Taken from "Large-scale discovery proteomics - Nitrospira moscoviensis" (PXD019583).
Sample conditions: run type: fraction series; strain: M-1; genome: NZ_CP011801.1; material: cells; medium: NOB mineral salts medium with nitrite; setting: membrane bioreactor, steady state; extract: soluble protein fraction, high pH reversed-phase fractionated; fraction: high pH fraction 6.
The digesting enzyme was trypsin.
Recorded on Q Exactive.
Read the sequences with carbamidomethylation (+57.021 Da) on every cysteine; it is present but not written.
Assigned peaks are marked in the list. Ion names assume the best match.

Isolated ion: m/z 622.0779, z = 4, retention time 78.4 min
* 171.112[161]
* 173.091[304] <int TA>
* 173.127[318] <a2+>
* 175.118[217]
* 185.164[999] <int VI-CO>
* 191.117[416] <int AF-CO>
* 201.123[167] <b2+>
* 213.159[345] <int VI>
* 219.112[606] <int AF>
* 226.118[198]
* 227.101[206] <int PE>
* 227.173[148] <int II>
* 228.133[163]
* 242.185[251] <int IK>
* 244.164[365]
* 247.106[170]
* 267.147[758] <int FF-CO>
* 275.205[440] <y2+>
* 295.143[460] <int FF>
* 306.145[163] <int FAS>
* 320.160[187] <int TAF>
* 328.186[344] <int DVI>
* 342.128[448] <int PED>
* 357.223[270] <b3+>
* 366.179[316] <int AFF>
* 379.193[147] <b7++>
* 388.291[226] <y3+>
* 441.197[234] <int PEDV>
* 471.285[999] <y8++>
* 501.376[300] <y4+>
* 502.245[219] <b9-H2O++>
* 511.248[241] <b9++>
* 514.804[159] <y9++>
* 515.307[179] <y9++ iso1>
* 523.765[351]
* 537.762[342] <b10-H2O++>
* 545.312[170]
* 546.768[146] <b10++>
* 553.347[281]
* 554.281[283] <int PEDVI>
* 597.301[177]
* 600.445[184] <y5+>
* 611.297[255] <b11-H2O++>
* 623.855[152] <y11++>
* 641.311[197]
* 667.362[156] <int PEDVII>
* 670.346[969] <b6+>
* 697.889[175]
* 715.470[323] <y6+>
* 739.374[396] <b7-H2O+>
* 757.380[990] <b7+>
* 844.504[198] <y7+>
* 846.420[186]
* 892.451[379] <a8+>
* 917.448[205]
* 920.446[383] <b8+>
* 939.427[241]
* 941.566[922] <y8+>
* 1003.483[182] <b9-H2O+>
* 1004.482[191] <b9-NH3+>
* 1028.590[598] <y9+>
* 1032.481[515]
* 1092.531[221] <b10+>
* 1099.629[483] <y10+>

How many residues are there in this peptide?
It contains 22 residues.

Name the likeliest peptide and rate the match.
SLRPTDSYTAFFASPEDVIIKK
Match confidence: almost certain, 99%

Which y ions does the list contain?
y2, y3, y4, y5, y6, y7, y8, y9, y10 and y11.

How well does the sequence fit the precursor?
The error is -3.0 ppm relative to the theoretical m/z of 622.0798.

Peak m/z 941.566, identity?
For m/z 941.566, the assignment is y8+: the last 8 residues (PEDVIIKK), charge 1+.